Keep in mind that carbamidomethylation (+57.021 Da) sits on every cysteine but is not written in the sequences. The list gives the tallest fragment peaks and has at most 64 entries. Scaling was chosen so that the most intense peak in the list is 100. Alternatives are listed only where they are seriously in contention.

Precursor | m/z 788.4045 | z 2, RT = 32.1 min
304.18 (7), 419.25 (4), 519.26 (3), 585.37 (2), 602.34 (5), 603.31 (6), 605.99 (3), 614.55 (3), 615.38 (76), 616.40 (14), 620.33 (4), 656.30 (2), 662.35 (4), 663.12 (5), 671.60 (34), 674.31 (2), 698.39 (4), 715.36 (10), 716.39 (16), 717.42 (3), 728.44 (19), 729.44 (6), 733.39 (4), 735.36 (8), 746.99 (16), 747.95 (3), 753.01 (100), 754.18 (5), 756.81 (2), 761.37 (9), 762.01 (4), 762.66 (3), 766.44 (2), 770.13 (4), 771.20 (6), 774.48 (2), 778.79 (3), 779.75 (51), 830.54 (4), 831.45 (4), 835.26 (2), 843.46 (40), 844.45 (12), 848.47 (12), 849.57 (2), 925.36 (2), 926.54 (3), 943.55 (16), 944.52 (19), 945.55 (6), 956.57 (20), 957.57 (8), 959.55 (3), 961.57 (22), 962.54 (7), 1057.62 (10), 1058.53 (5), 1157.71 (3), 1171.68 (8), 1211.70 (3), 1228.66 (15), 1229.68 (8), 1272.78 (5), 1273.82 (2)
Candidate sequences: {"SFIGNTLDLPVDER": "high"}
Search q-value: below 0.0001
Observed mass: 1574.794 Da
Interpreted peaks: 304.18 is y2; 419.25 is y3; 519.26 is b5; 602.34 is b6-18; 603.31 is b6-17; 615.38 is y5; 616.40 is y5 13C; 620.33 is b6; 671.60 is y12^2+; 715.36 is b7-18; 716.39 is b7-17; 717.42 is b7-17 13C; 728.44 is y6; 729.44 is y6 13C; 733.39 is b7; 779.75 is precursor-18^2+; 830.54 is b8-18; 843.46 is y7; 844.45 is y7 13C; 848.47 is b8; 849.57 is b8 13C; 943.55 is b9-18; 944.52 is b9-17; 945.55 is b9-17 13C; 956.57 is y8; 957.57 is y8 13C; 961.57 is b9; 962.54 is b9 13C; 1057.62 is y9; 1157.71 is b11; 1171.68 is y10; 1211.70 is y11-17; 1228.66 is y11; 1229.68 is y11 13C; 1272.78 is b12; 1273.82 is b12 13C

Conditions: Biological source: Eubacterium limosum. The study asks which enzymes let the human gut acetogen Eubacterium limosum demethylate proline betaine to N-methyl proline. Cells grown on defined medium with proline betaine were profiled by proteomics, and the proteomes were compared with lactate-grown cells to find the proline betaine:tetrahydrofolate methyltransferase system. The sample: strain: ATCC 8486; material: cells; medium: defined medium with 50 mM proline betaine; treatment: growth substrate proline betaine. The proteins underwent trypsin digestion. Instrument of acquisition: Orbitrap Fusion. Fragment tolerance: 0.5 m/z.